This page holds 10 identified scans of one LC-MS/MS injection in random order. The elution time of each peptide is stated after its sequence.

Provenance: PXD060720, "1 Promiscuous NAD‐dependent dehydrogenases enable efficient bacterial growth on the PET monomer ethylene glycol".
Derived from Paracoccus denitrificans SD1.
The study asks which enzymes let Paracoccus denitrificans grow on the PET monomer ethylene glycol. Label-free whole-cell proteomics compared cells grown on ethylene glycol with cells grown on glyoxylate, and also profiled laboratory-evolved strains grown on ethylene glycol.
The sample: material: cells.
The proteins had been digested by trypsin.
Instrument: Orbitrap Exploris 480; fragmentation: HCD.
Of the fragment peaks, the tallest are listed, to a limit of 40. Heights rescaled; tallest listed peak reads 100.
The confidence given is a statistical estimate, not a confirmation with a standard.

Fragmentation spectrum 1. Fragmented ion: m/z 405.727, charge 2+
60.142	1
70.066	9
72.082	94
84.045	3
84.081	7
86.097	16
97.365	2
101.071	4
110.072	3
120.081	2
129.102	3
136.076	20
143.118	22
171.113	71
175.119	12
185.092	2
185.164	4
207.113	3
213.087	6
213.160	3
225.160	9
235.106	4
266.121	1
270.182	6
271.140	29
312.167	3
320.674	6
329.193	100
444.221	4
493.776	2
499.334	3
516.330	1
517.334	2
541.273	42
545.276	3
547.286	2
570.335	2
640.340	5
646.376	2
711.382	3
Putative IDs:
* VAVPDPGR (high, 99%)
Labelled peaks:
m/z 175.12: y1
m/z 329.19: y3
m/z 444.22: y4
m/z 541.27: y5
m/z 271.14: y5^2
m/z 640.34: y6
m/z 320.67: y6^2
m/z 711.38: y7
m/z 171.11: b2
m/z 270.18: b3
m/z 312.17: y3-NH3
m/z 143.12: a2
m/z 185.09: internal PD-CO
m/z 213.09: internal PD
m/z 70.07: immonium P
m/z 72.08: immonium V
Eluted at 21.4 min

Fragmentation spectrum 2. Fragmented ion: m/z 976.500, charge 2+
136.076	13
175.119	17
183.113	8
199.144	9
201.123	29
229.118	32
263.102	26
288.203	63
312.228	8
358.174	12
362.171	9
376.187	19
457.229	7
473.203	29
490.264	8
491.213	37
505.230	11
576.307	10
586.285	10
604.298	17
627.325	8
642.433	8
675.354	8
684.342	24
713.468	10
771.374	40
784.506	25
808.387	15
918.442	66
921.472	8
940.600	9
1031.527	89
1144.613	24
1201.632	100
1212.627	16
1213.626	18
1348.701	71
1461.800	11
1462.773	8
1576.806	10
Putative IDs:
* EVFDLFGILFSGHSDLR (high, 99%)
Labelled peaks:
m/z 175.12: y1
m/z 288.20: y2
m/z 490.26: y4
m/z 627.33: y5
m/z 684.34: y6
m/z 771.37: y7
m/z 918.44: y8
m/z 1031.53: y9
m/z 1144.61: y10
m/z 1201.63: y11
m/z 1348.70: y12
m/z 1576.81: y14
m/z 229.12: b2
m/z 376.19: b3
m/z 491.21: b4
m/z 604.30: b5
m/z 808.39: b7
m/z 921.47: b8
m/z 358.17: b3-H2O
m/z 473.20: b4-H2O
m/z 586.29: b5-H2O
m/z 201.12: a2
m/z 576.31: a5
m/z 263.10: internal FD
m/z 362.17: internal VFD
Eluted at 114.4 min

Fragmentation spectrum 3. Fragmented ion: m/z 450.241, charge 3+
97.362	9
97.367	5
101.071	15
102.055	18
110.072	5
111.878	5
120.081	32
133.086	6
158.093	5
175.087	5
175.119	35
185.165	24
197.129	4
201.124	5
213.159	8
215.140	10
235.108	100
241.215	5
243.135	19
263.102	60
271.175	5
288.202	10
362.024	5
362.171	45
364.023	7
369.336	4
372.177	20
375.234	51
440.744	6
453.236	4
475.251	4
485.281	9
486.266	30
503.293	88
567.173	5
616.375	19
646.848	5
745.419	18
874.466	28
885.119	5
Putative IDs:
* DFVLEEIQSLR (high, 99%)
Labelled peaks:
m/z 175.12: y1
m/z 288.20: y2
m/z 375.23: y3
m/z 503.29: y4
m/z 616.38: y5
m/z 745.42: y6
m/z 874.47: y7
m/z 263.10: b2
m/z 362.17: b3
m/z 475.25: b4
m/z 158.09: y1-NH3
m/z 271.18: y2-NH3
m/z 485.28: y4-H2O
m/z 486.27: y4-NH3
m/z 235.11: a2
m/z 185.17: internal VL-CO
m/z 201.12: internal SL
m/z 213.16: internal VL
m/z 215.14: internal LE-CO
m/z 243.14: internal LE
m/z 372.18: internal LEE
m/z 101.07: immonium Q
m/z 102.06: immonium E
m/z 120.08: immonium F
Eluted at 89.9 min

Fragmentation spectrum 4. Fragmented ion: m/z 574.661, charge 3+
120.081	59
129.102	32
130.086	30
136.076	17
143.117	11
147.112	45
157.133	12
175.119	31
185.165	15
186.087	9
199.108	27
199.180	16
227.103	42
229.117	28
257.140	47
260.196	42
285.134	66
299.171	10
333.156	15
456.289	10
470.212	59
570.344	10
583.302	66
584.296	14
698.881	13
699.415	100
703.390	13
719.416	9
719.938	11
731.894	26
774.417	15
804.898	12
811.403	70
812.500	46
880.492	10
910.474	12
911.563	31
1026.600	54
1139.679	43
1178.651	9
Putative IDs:
* HFNAILDVIGRPELK (high, 99%)
Labelled peaks:
m/z 147.11: y1
m/z 260.20: y2
m/z 699.42: y6
m/z 812.50: y7
m/z 911.56: y8
m/z 456.29: y8^2
m/z 1026.60: y9
m/z 1139.68: y10
m/z 570.34: y10^2
m/z 719.42: y13^2
m/z 285.13: b2
m/z 470.21: b4
m/z 583.30: b5
m/z 811.40: b7
m/z 910.47: b8
m/z 731.89: b13^2
m/z 129.10: y1-H2O
m/z 130.09: y1-NH3
m/z 257.14: a2
m/z 186.09: internal NA
m/z 199.11: internal PE-CO
m/z 227.10: internal PE
m/z 229.12: internal LD
m/z 299.17: internal NAI
m/z 333.16: internal FNA
m/z 120.08: immonium F
Eluted at 76.9 min

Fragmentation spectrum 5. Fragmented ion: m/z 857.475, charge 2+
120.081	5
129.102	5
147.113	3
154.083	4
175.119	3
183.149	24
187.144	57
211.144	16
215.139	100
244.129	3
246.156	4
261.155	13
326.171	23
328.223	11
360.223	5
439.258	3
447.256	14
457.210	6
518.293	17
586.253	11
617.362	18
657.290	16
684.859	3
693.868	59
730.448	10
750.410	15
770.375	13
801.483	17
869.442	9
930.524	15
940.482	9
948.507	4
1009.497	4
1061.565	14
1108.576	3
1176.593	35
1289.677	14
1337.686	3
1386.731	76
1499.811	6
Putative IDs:
* TLLPLDMEAIVASVNK (high, 99%)
Labelled peaks:
m/z 147.11: y1
m/z 261.16: y2
m/z 360.22: y3
m/z 447.26: y4
m/z 518.29: y5
m/z 617.36: y6
m/z 730.45: y7
m/z 801.48: y8
m/z 930.52: y9
m/z 1061.57: y10
m/z 1176.59: y11
m/z 1289.68: y12
m/z 1386.73: y13
m/z 693.87: y13^2
m/z 1499.81: y14
m/z 750.41: y14^2
m/z 215.14: b2
m/z 328.22: b3
m/z 129.10: y1-H2O
m/z 244.13: y2-NH3
m/z 684.86: y13-H2O^2
m/z 187.14: a2
m/z 183.15: internal LP-CO
m/z 211.14: internal LP
m/z 326.17: internal PLD
m/z 439.26: internal LPLD
m/z 457.21: internal PLDM
m/z 586.25: internal PLDME
m/z 657.29: internal PLDMEA
Eluted at 106.0 min

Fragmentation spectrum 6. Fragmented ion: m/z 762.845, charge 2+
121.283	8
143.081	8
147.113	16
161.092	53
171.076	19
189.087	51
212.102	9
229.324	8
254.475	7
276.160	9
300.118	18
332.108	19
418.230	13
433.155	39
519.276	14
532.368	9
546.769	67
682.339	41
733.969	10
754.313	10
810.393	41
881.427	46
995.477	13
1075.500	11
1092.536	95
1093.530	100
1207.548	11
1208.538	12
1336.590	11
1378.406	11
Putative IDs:
* TSEDPNAQYTAAEK (high, 99%)
Labelled peaks:
m/z 147.11: y1
m/z 276.16: y2
m/z 418.23: y4
m/z 519.28: y5
m/z 682.34: y6
m/z 810.39: y7
m/z 881.43: y8
m/z 995.48: y9
m/z 1092.54: y10
m/z 546.77: y10^2
m/z 1207.55: y11
m/z 1336.59: y12
m/z 189.09: b2
m/z 433.16: b4
m/z 1075.50: y10-NH3
m/z 171.08: b2-H2O
m/z 300.12: b3-H2O
m/z 161.09: a2
m/z 143.08: internal AA
m/z 212.10: internal PN
m/z 332.11: internal SED
m/z 1093.53: y10 13C
Eluted at 18.8 min

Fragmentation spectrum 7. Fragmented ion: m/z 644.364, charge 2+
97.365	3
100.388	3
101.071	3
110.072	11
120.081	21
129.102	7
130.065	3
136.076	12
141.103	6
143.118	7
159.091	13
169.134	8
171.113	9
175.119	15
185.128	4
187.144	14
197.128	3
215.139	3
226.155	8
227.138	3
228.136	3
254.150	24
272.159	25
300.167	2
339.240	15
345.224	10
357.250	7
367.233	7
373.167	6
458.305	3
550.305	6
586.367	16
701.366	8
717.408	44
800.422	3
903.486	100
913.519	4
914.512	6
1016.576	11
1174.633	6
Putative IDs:
* LGTIWMQLGIR (high, 99%)
Labelled peaks:
m/z 175.12: y1
m/z 345.22: y3
m/z 458.31: y4
m/z 586.37: y5
m/z 717.41: y6
m/z 903.49: y7
m/z 1016.58: y8
m/z 1174.63: y10
m/z 171.11: b2
m/z 272.16: b3
m/z 550.31: y9-H2O^2
m/z 254.15: b3-H2O
m/z 367.23: b4-H2O
m/z 143.12: a2
m/z 187.14: internal TI-CO
m/z 197.13: internal TI-H2O
m/z 215.14: internal TI
m/z 101.07: immonium Q
m/z 159.09: immonium W
Eluted at 91.5 min

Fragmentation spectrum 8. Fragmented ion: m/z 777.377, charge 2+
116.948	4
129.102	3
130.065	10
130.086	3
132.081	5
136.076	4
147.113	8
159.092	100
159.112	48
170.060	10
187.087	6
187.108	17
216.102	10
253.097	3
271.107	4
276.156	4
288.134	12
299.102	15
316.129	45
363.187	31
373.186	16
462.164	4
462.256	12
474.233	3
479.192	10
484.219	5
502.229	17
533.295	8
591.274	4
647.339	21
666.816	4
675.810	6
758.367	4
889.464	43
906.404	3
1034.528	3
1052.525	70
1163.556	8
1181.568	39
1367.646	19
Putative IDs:
* SVWEYLENAVSEK (high, 99%)
Labelled peaks:
m/z 147.11: y1
m/z 276.16: y2
m/z 363.19: y3
m/z 462.26: y4
m/z 533.30: y5
m/z 647.34: y6
m/z 889.46: y8
m/z 1052.53: y9
m/z 1181.57: y10
m/z 1367.65: y11
m/z 187.11: b2
m/z 373.19: b3
m/z 502.23: b4
m/z 129.10: y1-H2O
m/z 130.09: y1-NH3
m/z 758.37: y7-H2O
m/z 1163.56: y10-H2O
m/z 675.81: y11-NH3^2
m/z 484.22: b4-H2O
m/z 159.11: a2
m/z 474.23: a4
m/z 288.13: internal WE-CO
m/z 316.13: internal WE
m/z 479.19: internal WEY
m/z 136.08: immonium Y
m/z 159.09: immonium W
Eluted at 91.8 min

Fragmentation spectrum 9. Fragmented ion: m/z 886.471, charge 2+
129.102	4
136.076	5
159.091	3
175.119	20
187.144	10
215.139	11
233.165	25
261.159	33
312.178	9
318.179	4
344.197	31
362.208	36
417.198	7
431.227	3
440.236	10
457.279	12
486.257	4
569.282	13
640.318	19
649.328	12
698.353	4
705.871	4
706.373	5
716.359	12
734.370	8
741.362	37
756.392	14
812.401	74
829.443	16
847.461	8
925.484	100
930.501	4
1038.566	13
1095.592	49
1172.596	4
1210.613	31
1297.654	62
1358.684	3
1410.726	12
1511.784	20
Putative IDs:
* FLTLSDGIIATAEQHR (high, 99%)
Labelled peaks:
m/z 175.12: y1
m/z 312.18: y2
m/z 440.24: y3
m/z 569.28: y4
m/z 640.32: y5
m/z 741.36: y6
m/z 812.40: y7
m/z 925.48: y8
m/z 1038.57: y9
m/z 1095.59: y10
m/z 1210.61: y11
m/z 1297.65: y12
m/z 649.33: y12^2
m/z 1410.73: y13
m/z 705.87: y13^2
m/z 1511.78: y14
m/z 756.39: y14^2
m/z 261.16: b2
m/z 362.21: b3
m/z 734.37: b7
m/z 847.46: b8
m/z 344.20: b3-H2O
m/z 457.28: b4-H2O
m/z 716.36: b7-H2O
m/z 829.44: b8-H2O
m/z 233.17: a2
m/z 706.37: a7
m/z 187.14: internal LT-CO
m/z 215.14: internal LT
m/z 417.20: internal TLSD
Eluted at 75.0 min

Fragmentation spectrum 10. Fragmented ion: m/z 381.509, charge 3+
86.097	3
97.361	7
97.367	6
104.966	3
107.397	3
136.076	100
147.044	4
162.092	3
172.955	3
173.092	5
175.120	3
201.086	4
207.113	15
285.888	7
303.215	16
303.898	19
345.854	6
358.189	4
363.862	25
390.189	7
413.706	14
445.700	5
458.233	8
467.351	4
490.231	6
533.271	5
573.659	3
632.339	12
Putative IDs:
* YAEM[Oxidation]VDDKR (high, 99%)
Labelled peaks:
m/z 175.12: y1
m/z 303.22: y2
m/z 533.27: y4
m/z 632.34: y5
m/z 390.19: y6^2
m/z 490.23: y8^2
m/z 358.19: y6-CH4SO^2
m/z 458.23: y8-CH4SO^2
m/z 207.11: a2
m/z 173.09: internal AE-CO
m/z 201.09: internal AE
m/z 136.08: immonium Y
Eluted at 11.4 min